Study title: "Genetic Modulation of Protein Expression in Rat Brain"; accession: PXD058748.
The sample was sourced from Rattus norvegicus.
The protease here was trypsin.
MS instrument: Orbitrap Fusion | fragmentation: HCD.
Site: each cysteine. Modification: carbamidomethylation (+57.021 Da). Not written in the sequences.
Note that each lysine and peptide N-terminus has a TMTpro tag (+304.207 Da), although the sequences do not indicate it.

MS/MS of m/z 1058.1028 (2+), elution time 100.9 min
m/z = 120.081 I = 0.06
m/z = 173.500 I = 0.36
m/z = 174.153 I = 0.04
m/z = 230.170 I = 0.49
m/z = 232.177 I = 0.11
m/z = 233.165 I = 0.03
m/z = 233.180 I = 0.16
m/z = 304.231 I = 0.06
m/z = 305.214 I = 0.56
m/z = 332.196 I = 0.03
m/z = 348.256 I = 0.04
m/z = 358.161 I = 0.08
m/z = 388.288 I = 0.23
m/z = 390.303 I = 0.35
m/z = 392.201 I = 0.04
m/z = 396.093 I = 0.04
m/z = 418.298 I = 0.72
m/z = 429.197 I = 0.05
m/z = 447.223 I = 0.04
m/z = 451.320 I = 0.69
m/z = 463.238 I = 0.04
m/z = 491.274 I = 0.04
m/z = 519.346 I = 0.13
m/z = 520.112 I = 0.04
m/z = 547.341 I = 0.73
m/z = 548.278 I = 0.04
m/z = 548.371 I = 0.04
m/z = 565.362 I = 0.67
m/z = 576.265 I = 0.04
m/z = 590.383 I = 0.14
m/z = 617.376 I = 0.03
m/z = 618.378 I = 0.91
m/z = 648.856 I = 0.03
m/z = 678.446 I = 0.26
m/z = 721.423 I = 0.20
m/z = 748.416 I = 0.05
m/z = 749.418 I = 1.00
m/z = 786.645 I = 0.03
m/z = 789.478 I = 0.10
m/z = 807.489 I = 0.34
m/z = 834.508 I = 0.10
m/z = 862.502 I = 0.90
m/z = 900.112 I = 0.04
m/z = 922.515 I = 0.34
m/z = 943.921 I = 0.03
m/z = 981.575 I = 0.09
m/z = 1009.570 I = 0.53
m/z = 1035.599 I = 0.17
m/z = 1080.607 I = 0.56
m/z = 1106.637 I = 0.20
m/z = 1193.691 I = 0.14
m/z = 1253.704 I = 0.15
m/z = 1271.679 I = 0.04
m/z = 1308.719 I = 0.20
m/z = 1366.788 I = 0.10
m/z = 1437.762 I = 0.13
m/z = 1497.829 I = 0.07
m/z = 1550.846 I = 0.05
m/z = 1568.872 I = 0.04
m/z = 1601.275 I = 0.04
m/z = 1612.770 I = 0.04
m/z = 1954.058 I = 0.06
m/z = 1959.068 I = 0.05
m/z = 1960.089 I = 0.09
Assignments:
  451.320 y1
  565.362 y2
  678.446 y3
  807.489 y4
  922.515 y5
  1035.599 y6
  1106.637 y7
  1253.704 y8
  1366.788 y9
  1497.829 y10
  1568.872 y11
  418.298 b1
  547.341 b2
  618.378 b3
  749.418 b4
  862.502 b5
  1009.570 b6
  1080.607 b7
  1193.691 b8
  1308.719 b9
  1437.762 b10
  1550.846 b11
  789.478 y4-H2O
  390.303 a1
  519.346 a2
  590.383 a3
  721.423 a4
  834.508 a5
  981.575 a6
  332.196 internal-LFA
  358.161 internal-IDE
  392.201 internal-MLF
  429.197 internal-AIDE
  447.223 internal-FAID
  463.238 internal-AMLF
  120.081 Imm-F
  305.214 whole tag
ID: LEAMLFAIDEINK
Confidence in the match: 99%
Share of listed intensity explained: 83%
Backbone bonds with an ion: 12 of 12
Protein match: Metabotropic glutamate receptor 3 (Grm3, P31422)
Location: 69-81
Order taken from the database: none